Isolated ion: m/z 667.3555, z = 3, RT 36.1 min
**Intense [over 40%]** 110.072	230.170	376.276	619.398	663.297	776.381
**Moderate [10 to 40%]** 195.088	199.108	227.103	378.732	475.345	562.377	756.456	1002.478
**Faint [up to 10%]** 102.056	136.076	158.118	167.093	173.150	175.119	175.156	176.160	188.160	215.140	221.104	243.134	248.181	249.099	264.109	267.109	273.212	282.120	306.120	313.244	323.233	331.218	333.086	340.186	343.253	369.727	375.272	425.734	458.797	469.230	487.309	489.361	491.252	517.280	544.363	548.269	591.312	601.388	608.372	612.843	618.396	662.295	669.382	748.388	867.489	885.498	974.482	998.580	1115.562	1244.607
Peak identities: E immonium (102.056), H immonium (110.072), int HG-CO (167.093), int HG (195.088), int PE-CO (199.108), int EL-CO (215.140), int PE (227.103), cleaved tag (230.170), int EL (243.134), int EH-H2O (249.099), int HGS-H2O (264.109), int EH (267.109), int HGS (282.120), b1+ (331.218), int C(cam)GD (333.086), int IPE (340.186), y5-H2O++ (369.727), y1+ (376.276), y5++ (378.732), int PELE (469.230), y2+ (475.345), b2+ (491.252), y3-H2O+ (544.363), b3+ (548.269), y3+ (562.377), y4-H2O+ (601.388), y9++ (612.843), y4+ (619.398), b4+ (663.297), y10++ (669.382), a5+ (748.388), y5+ (756.456), b5+ (776.381), y6-H2O+ (867.489), y6+ (885.498), a7+ (974.482), y7+ (998.580), b7+ (1002.478), b8+ (1115.562), b9+ (1244.607)
Candidate: (tmt)-TC(cam)GDIPELEHGSVK(tmt) - firm
Modifications: a TMT 6/10/11-plex tag on the N-terminus, carbamidomethylation on C2 and a TMT 6/10/11-plex tag on K14 | Chemical formula: C80[13C]8H144N20[15N]2O28S | Theoretical neutral mass: 1999.0450 Da | Mass error: -0.2 ppm | Share of listed intensity explained: 89% | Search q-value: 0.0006 | Measured neutral mass: 1999.045 Da | Residues the ladder does not order: P6-E7

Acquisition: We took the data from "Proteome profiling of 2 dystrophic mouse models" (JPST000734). This one is from Mus musculus. The sample: strain: C57BL/6 background; material: tibialis anterior muscle; health: mixed: healthy and Duchenne muscular dystrophy models; time: 16 weeks of age; multiplexed genotypes: wild type, mdx, mdx52 (3 mice each); fraction: IEF fraction 60. Digestion: trypsin. Instrument: Q Exactive (fragmentation by HCD).